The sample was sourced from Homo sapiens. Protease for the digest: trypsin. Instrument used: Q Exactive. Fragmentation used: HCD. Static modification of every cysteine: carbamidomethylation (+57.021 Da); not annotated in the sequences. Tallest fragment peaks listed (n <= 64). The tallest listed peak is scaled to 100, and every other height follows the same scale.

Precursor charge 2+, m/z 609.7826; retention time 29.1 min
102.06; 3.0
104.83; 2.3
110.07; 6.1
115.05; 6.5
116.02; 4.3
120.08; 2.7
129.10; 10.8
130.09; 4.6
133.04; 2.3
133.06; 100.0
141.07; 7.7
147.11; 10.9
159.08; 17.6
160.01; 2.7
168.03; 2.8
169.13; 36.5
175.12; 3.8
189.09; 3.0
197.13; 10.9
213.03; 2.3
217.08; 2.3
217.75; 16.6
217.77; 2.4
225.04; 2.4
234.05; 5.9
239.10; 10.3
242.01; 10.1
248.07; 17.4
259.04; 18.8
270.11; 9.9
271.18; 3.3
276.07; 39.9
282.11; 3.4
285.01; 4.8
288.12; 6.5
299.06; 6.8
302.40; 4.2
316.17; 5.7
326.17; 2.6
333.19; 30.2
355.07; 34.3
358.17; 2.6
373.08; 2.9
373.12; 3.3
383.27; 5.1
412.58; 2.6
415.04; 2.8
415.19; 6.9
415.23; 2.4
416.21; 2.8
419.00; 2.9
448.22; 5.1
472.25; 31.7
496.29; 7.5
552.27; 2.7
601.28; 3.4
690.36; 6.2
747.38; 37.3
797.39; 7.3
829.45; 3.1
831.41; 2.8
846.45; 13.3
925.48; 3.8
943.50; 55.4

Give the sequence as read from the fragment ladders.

The precursor has m/z 609.7826 and charge 2+, which gives a neutral mass of 1217.551 Da.

Take water plus a proton (19.018) as the start and read the y series from the C-terminus:
y1 147.11: +128.09 = K
y2 333.19: +186.08 = W
y3 448.22: +115.03 = D
y 690.36: +242.14 = a gap (could be E + L/I, or K + N, in either order)
y 747.38: +57.02 = G
y 846.45: +99.07 = V
y 943.50: +97.05 = P
The whole peptide (MH+) lies 275.06 above the last y ion, matching a gap (could be C(+57.02) + D, in either order)

b ladder (N-terminus first), start = proton (1.007):
b2 276.07: +275.06 = a gap (could be C(+57.02) + D, in either order)
b3 373.12: +97.05 = P

Sequence with mass gaps: <gap 275.06>PVG<gap 242.14>DWK.

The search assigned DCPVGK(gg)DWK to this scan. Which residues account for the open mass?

275.06 = DC(cam) (calculated 275.058)
242.14 = K(gg) (calculated 242.138)
Total: 1217.550 Da calculated, 1217.551 Da from the precursor.

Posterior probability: 0.99
Fragment ions: 129.10: y1-H2O; 130.09: y1-NH3; 133.04: C(cam) immonium; 147.11: y1; 248.07: a2; 276.07: b2; 316.17: y2-NH3; 333.19: y2; 373.12: b3; 415.19: int. GK(gg)D; 448.22: y3; 472.25: y7++; 496.29: int. PVGK(gg); 552.27: y8++; 601.28: int. GK(gg)DW; 690.36: y4; 747.38: y5; 797.39: int. PVGK(gg)DW; 846.45: y6; 925.48: y7-H2O; 943.50: y7